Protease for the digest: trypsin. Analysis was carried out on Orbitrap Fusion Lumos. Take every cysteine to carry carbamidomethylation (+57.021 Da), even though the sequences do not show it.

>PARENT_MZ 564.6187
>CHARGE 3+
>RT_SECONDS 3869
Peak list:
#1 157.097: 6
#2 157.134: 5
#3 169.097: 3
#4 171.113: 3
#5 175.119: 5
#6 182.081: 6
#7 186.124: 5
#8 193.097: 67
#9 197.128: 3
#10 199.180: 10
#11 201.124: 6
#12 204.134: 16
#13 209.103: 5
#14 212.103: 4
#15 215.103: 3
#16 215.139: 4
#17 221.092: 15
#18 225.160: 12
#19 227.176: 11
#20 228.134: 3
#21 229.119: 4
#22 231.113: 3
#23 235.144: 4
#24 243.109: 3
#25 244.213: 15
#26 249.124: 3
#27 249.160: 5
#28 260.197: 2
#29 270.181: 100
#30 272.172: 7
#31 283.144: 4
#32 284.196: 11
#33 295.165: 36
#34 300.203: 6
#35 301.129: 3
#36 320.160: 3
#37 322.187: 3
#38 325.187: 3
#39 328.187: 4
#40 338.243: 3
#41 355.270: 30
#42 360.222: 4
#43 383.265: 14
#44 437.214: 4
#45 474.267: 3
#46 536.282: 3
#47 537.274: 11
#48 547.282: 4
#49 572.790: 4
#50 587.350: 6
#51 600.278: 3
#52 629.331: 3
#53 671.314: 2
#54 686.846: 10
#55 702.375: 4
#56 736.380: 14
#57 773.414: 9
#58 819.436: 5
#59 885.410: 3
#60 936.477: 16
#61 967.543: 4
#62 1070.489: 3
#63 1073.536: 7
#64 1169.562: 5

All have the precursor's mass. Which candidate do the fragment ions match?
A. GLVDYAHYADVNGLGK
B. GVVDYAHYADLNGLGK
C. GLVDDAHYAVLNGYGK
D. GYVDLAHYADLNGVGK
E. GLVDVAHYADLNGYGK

D; GYVDLAHYADLNGVGK. Matched b and y ions by option: 10 for A, 2 for B, 3 for C, 15 for D and 3 for E.

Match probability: 99%
Annotation: y2 (204.134), y4 (360.222), y5 (474.267), y6 (587.350), y7 (702.375), y8 (773.414), y9 (936.477), y10 (1073.536), y10 2+ (537.274), y11 2+ (572.790), y12 2+ (629.331), y13 2+ (686.846), y14 2+ (736.380), b2 (221.092), b3 (320.160), y2-H2O (186.124), a2 (193.097), internal LAH (322.187), internal VDL (328.187), internal DLAH (437.214)